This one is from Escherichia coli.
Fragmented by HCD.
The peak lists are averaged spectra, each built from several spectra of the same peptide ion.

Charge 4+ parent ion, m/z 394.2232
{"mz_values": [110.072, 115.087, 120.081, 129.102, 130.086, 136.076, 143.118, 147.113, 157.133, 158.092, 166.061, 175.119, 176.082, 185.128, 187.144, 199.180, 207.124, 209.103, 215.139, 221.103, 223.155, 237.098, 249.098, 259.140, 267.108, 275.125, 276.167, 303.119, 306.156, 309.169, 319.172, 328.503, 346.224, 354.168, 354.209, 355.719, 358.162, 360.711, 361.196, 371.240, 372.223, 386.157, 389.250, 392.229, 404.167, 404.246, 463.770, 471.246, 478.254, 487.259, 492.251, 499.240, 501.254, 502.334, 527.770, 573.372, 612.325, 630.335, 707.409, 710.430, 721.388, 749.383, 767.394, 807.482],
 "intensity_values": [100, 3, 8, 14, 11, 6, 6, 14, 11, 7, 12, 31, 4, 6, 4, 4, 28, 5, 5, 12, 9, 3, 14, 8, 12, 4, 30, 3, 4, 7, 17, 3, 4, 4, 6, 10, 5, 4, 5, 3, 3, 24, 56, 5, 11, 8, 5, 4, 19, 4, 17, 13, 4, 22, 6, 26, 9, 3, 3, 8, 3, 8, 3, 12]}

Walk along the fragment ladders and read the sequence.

Taking the precursor at m/z 394.2232 with its charge of 4+, we get a neutral mass of 1572.864 Da.

y series, reading in from the C-terminus, initial value water plus a proton (19.018):
y1 175.119: +156.101 = R
y2 276.167: +101.048 = T
y3 389.250: +113.083 = L/I
y4 502.334: +113.084 = L/I
y5 573.372: +71.038 = A
y6 710.430: +137.058 = H
y7 807.482: +97.052 = P
Final y -> MH+: 766.39 = a stretch of undetermined residues

b ladder, read from the N-terminal end, beginning with a proton (1.007):
b2 267.108: +266.101 = perhaps E + H (order unknown)
b3 404.167: +137.059 = H
b5 630.335: +226.168 = maybe L/I + L/I
b6 767.394: +137.059 = H

What the steps support is <gap 266.101>H<gap 226.168>HPHALLTR; they leave the rest open. L stands for leucine or isoleucine, which have the same mass.

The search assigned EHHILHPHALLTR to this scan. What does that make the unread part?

EH accounts for the 266.101 gap (calc. 266.102).
IL accounts for the 226.168 gap (calc. 226.168).
Peptide mass: 1572.864 Da (calculated).

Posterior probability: 99%
Fragment matches:
110.072: immonium H
157.133: int. AL-CO
158.092: y1-NH3+
175.119: y1+
185.128: int. AL
187.144: int. LT-CO
209.103: int. HA
215.139: int. LT
249.098: b2-H2O+
259.140: y2-NH3+
267.108: b2+
275.125: int. HH
276.167: y2+
306.156: int. PHA
355.719: y6++
371.240: y3-H2O+
372.223: y3-NH3+
386.157: b3-H2O+
389.250: y3+
404.167: b3+
404.246: y7++
463.770: y8-H2O++
492.251: b8-H2O++
499.240: b4-H2O+
501.254: b8++
502.334: y4+
527.770: b9-H2O++
573.372: y5+
612.325: b5-H2O+
630.335: b5+
710.430: y6+
749.383: b6-H2O+
767.394: b6+
807.482: y7+